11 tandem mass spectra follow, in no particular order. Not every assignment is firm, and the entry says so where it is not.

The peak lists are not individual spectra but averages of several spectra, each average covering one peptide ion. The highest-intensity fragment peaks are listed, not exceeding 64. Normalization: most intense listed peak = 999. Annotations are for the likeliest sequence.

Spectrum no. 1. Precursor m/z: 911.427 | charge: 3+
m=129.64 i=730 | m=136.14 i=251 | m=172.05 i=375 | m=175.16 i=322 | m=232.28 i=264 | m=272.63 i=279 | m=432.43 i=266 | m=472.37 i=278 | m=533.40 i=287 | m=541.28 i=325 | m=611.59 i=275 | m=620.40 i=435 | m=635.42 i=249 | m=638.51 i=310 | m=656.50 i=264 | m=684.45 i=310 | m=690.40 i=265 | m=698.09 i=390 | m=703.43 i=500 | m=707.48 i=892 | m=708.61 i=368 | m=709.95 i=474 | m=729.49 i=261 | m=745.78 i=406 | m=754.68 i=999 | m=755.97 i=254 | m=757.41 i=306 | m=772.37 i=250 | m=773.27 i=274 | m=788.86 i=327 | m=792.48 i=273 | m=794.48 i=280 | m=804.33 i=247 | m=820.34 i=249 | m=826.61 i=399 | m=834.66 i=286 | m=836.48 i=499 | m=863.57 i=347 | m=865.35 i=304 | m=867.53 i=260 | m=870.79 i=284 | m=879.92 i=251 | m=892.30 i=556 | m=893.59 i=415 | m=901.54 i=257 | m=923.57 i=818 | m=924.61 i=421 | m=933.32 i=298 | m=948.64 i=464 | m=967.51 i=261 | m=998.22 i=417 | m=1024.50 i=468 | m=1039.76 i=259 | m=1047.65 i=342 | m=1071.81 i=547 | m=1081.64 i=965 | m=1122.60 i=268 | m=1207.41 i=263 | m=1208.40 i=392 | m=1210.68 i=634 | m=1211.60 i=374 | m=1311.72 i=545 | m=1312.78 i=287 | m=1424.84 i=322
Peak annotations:
  175.16 y1+
  232.28 y2+
  432.43 y4+
  533.40 y5+
  620.40 y6+
  707.48 y7+
  836.48 y8+
  923.57 y9+
  1024.50 y10+
  1081.64 y11+
  1210.68 y12+
  1311.72 y13+
  656.50 y13++
  1424.84 y14+
  834.66 y16++
  892.30 y17++
  948.64 y18++
  998.22 y19++
  1071.81 y20++
  172.05 b2+
  826.61 b15++
  690.40 y7-NH3+
  472.37 b5-H2O+
  820.34 b8-NH3+
  708.61 y7+ M+1
  924.61 y9+ M+1
  1211.60 y12+ M+1
  1312.78 y13+ M+1
Proposed peptide: GNFGNTM[Oxidation]VIDDKLTEGTSESSTTVGR
Reliability: 0.99
Calculated mass: 2731.2607 Da

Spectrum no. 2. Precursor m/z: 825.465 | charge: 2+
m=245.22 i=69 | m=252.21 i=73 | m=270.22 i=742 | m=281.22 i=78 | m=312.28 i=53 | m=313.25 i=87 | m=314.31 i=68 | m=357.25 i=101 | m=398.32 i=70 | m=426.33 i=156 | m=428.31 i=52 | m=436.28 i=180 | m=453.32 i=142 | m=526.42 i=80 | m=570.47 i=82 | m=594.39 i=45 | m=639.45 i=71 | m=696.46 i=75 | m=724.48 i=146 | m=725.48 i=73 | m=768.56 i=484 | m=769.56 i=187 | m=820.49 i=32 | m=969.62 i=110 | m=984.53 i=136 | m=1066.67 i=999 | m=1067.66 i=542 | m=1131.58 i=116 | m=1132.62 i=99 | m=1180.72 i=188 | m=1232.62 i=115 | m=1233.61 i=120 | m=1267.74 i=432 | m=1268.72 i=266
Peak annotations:
  570.47 y6+
  768.56 y8+
  969.62 y10+
  1066.67 y11+
  1180.72 y12+
  1267.74 y13+
  270.22 b3+
  252.21 b3-H2O+
  453.32 b5-NH3+
  769.56 y8+ M+1
  1067.66 y11+ M+1
  1268.72 y13+ M+1
Proposed peptide: GVLISNPSNPTGGIVPK
Reliability: 0.90
Calculated mass: 1648.9148 Da

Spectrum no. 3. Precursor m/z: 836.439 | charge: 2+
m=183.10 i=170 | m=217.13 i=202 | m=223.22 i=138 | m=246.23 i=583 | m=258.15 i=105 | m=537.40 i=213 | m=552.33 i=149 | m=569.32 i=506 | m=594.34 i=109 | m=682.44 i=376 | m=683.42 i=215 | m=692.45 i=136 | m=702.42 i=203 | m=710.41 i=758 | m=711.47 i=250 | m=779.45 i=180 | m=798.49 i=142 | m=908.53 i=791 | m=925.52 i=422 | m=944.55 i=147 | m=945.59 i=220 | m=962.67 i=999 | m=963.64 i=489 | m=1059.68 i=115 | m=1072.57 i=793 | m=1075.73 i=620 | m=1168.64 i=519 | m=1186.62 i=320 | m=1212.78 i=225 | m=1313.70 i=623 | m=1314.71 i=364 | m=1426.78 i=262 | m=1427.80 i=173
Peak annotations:
  246.23 y2+
  962.67 y8+
  1075.73 y9+
  1212.78 y10+
  710.41 b7+
  925.52 b9+
  1072.57 b10+
  1313.70 b12+
  1426.78 b13+
  944.55 y8-H2O+
  945.59 y8-NH3+
  692.45 b7-H2O+
  779.45 b8-H2O+
  1168.64 b11-NH3+
  569.32 a6+
  711.47 b7+ M+1
  963.64 y8+ M+1
  1314.71 b12+ M+1
  1427.80 b13+ M+1
Proposed peptide: GASDEHLSQFLQLVK
Reliability: 0.99
Calculated mass: 1670.8628 Da

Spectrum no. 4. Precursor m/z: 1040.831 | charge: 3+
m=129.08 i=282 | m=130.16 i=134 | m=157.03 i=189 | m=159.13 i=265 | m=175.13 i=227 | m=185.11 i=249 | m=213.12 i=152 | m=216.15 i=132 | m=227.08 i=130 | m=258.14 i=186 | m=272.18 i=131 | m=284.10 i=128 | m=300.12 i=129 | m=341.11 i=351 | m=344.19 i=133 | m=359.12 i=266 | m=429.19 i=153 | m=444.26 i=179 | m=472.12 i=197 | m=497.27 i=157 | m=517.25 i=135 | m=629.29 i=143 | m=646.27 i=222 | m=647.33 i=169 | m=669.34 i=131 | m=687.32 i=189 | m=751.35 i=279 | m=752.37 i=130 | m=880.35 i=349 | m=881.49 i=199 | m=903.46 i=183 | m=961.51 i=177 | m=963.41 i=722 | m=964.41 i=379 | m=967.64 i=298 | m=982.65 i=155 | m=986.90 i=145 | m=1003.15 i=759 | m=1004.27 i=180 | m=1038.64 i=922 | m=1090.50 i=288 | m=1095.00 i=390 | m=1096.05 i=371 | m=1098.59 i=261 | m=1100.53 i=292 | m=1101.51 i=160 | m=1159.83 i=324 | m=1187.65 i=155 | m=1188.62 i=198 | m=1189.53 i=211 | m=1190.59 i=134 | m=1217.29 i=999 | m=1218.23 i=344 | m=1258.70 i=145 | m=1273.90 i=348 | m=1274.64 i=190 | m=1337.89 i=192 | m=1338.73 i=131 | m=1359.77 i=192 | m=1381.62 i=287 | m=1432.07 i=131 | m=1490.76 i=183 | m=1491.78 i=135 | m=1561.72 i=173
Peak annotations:
  175.13 y1+
  159.13 y3++
  517.25 y5+
  751.35 y7+
  963.41 y9+
  1100.53 y10+
  1490.76 y14+
  1561.72 y15+
  1003.15 y20++
  1038.64 y21++
  1095.00 y22++
  1159.83 y23++
  1217.29 y24++
  1273.90 y25++
  1381.62 y27++
  1432.07 y28++
  157.03 b2+
  258.14 b3+
  359.12 b4+
  300.12 y3-NH3+
  341.11 b4-H2O+
  129.08 a2+
  967.64 y19++ or b20++
  1187.65 y11+ or b12+
  1258.70 y12+ or b25-NH3++
  752.37 y7+ M+1
  964.41 y9+ M+1
  1101.51 y10+ M+1
  1491.78 y14+ M+1
Proposed peptide: GVTTSQ[Deamidated]LDELAAETAAAMTASHPDYASLAAR
Reliability: 0.99
Calculated mass: 3119.4717 Da

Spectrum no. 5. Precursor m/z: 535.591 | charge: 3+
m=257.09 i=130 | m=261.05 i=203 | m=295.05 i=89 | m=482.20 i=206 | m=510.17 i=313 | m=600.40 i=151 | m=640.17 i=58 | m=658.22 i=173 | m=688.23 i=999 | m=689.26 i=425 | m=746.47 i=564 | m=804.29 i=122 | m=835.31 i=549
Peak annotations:
  688.23 y6+
  835.31 y7+
  746.47 y13++
  261.05 b2+
  689.26 y6+ M+1
Proposed peptide: IFSGDIHFPEEADK
Reliability: 0.90
Calculated mass: 1603.7518 Da; From protein: DNA-directed RNA polymerase subunit beta'' (rpoC2, P16025)

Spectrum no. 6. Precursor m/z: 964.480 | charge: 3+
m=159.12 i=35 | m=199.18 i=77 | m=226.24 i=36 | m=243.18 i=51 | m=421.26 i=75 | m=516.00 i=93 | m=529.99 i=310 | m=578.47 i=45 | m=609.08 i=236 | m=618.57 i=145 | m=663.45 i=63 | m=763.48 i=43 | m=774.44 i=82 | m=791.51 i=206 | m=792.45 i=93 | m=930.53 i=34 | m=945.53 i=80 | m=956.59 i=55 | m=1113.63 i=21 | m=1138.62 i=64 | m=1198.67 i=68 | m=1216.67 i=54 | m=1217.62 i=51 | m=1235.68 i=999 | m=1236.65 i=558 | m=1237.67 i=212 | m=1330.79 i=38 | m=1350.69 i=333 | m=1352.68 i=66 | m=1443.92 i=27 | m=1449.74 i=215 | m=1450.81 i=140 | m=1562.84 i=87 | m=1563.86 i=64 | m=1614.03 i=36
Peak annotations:
  421.26 y3+
  663.45 y5+
  1138.62 y9+
  1235.68 y10+
  618.57 y10++
  1350.69 y11+
  1449.74 y12+
  1562.84 y13+
  945.53 b8+
  529.99 b9++
  1216.67 b11+
  609.08 b11++
  1198.67 b11-H2O+
  763.48 a6+
  774.44 b6-NH3+ or y6-NH3+
  791.51 y6+ or b6+
  1236.65 y10+ M+1
  1450.81 y12+ M+1
  1563.86 y13+ M+1
Proposed peptide: [Acetyl]-KAYDRN[Deamidated]PGLASLLVDPEFAQEIMDR
Reliability: 0.45
Next best: K[Acetyl]AYDRN[Deamidated]PGLASLLVDPEFAQEIMDR (prob. 0.45)

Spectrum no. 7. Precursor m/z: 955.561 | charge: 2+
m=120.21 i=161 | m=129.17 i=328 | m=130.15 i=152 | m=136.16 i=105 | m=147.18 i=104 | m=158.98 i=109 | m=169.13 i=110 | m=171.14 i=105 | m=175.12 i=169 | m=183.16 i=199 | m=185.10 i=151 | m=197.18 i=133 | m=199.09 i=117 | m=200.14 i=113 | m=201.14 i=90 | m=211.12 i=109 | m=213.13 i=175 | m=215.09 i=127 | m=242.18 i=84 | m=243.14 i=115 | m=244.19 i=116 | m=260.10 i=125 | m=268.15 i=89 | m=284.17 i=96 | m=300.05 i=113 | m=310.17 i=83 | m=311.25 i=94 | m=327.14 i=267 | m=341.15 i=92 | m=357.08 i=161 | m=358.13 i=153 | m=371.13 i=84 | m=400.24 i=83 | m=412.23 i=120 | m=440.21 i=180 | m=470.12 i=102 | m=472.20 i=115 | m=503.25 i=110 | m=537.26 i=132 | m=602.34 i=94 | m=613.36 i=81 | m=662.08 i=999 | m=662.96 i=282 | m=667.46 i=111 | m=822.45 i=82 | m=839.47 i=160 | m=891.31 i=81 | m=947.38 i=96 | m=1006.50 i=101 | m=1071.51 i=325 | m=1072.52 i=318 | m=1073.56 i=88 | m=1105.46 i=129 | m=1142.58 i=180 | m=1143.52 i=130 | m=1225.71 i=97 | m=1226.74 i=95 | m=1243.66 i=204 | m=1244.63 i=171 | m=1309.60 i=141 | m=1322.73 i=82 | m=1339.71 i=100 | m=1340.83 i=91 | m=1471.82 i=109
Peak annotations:
  147.18 y1+
  260.10 y2+
  503.25 y4+
  602.34 y5+
  1071.51 y9+
  1142.58 y10+
  1243.66 y11+
  327.14 b3+
  440.21 b4+
  667.46 b6+
  839.47 b8+
  129.17 y1-H2O+
  242.18 y2-H2O+
  243.14 y2-NH3+
  371.13 y3-H2O+
  1339.71 y12-NH3+
  211.12 b2-NH3+
  310.17 b3-NH3+
  537.26 b5-NH3+
  822.45 b8-NH3+
  412.23 a4+
  1143.52 y10+ M+1
  1244.63 y11+ M+1
  1340.83 y12-NH3+ M+1
Proposed peptide: KVVLNLTAPMQLVNELK
Reliability: 0.99
Calculated mass: 1909.1071 Da

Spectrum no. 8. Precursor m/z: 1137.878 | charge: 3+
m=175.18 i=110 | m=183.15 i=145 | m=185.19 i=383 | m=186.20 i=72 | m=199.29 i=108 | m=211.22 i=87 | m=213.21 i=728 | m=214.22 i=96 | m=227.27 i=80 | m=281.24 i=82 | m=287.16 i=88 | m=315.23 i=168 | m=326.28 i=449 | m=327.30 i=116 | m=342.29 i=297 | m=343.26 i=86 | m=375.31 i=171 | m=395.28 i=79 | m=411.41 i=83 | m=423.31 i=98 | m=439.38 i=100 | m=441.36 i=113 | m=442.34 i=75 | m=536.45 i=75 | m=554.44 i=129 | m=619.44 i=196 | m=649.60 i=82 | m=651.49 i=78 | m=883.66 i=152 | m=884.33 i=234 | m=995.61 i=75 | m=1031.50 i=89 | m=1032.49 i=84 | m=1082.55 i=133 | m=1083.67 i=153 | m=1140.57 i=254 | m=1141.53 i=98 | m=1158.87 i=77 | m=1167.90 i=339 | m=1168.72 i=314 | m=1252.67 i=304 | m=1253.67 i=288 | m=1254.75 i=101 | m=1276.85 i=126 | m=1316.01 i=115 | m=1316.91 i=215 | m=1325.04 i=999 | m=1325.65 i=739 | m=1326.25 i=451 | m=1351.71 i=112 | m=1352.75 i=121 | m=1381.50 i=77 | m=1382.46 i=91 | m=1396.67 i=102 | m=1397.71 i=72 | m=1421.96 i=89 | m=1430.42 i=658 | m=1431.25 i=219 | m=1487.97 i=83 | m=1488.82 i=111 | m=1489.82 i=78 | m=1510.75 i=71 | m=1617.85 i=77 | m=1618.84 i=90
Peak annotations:
  175.18 y1+
  375.31 y3+
  619.44 y5+
  995.61 y8+
  1082.55 y9+
  1252.67 y11+
  1351.71 y12+
  1488.82 y13+
  1617.85 y14+
  1083.67 y19++
  1167.90 y21++
  1325.04 y24++
  883.66 y24+++
  1381.50 y25++
  213.21 b2+
  326.28 b3+
  439.38 b4+
  554.44 b5+
  651.49 b6+
  536.45 b5-H2O+
  185.19 a2+
  411.41 a4+
  1253.67 y11+ M+1
  1489.82 y13+ M+1
Proposed peptide: IVILDPLPGC[Carbamidomethyl]PASSVC[Carbamidomethyl]DEHVIGSFNDEDTVR
Reliability: 0.99
Calculated mass: 3410.6123 Da

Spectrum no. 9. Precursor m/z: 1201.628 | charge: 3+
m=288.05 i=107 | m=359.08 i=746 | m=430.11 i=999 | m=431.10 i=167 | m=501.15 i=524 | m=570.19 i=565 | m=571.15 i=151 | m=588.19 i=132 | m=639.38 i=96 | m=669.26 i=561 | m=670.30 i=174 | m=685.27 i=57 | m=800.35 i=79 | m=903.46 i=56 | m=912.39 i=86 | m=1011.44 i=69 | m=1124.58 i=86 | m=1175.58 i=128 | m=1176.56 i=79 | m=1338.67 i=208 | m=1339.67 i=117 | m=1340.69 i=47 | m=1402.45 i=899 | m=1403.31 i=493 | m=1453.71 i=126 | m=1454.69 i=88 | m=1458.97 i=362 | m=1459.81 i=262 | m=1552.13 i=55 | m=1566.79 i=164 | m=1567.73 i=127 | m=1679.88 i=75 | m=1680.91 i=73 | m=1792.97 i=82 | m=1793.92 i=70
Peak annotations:
  639.38 y5+
  903.46 y7+
  1175.58 y10+
  1338.67 y11+
  1453.71 y12+
  1566.79 y13+
  1679.88 y14+
  1792.97 y15+
  1124.58 y19++
  1402.45 y26++
  1458.97 y27++
  1552.13 y29++
  288.05 b3+
  359.08 b4+
  430.11 b5+
  501.15 b6+
  588.19 b7+
  800.35 b9+
  570.19 b7-H2O+
  669.26 y17+++ or b8-H2O+
  431.10 b5+ M+1
  571.15 b7-H2O+ M+1
  1176.56 y10+ M+1
  1339.67 y11+ M+1
  1454.69 y12+ M+1
  1567.73 y13+ M+1
  1680.91 y14+ M+1
  1793.92 y15+ M+1
Proposed peptide: [Acetyl]-GSTAAASVLPVSAGSGENLVLILDYGSQYTHLITR
Reliability: 0.90
Calculated mass: 3601.8628 Da

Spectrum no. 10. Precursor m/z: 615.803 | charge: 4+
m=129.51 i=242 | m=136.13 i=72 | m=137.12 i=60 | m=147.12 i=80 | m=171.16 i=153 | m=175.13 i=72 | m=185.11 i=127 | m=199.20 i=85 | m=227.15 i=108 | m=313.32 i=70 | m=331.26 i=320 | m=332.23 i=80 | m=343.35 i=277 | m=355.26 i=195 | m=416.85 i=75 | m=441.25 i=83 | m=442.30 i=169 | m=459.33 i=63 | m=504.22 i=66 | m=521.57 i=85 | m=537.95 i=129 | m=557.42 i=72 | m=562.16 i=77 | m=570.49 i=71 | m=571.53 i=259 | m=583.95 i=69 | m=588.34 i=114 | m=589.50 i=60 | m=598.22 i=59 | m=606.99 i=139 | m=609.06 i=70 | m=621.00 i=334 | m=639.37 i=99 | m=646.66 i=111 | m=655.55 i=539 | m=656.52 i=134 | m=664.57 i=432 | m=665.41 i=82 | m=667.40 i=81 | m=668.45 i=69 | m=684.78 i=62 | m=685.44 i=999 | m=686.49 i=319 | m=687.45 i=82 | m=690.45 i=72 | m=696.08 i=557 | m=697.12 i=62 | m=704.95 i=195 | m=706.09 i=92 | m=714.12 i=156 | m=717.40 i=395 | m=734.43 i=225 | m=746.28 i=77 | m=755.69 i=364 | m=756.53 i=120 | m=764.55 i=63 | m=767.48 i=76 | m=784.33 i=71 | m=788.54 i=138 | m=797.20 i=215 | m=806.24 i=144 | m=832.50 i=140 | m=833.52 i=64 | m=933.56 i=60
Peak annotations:
  147.12 y1+
  331.26 y3+
  459.33 y4+
  588.34 y5+
  685.44 y6+
  343.35 y6++
  832.50 y7+
  416.85 y7++
  933.56 y8+
  788.54 b7+
  571.53 b10++
  621.00 b11++
  664.57 b12++
  714.12 b13++
  764.55 b14++
  313.32 y3-H2O+
  441.25 y4-H2O+
  442.30 y4-NH3+
  570.49 y5-H2O+
  557.42 b5-NH3+
  755.69 b14-H2O++
  806.24 b15-H2O++
  655.55 b12-H2O++ or b6-H2O+
  704.95 b13-H2O++ or b19-H2O+++
  686.49 y6+ M+1
  833.52 y7+ M+1
Proposed peptide: KQTSEVDHSEVSVTTFPEQPSK
Reliability: 0.99
Calculated mass: 2459.1816 Da

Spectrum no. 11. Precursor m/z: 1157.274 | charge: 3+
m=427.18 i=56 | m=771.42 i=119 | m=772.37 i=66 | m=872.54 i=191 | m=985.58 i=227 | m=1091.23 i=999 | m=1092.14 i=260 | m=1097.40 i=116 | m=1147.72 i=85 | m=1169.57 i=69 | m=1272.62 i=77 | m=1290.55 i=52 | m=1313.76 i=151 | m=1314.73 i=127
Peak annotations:
  771.42 y7+
  872.54 y8+
  985.58 y9+
  1313.76 y12+
  1091.23 y21++
  1147.72 y22++
  1272.62 b13-NH3+
  1290.55 b26-H2O++
  772.37 y7+ M+1
  1314.73 y12+ M+1
Proposed peptide: GSLGFGEEALQSLPGNIGSQDVNDVLTALDLVIK
Reliability: 0.60

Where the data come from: Biological source: Zea mays. Fragment ions were generated by HCD. Expect fragment mass errors of up to 0.5 m/z.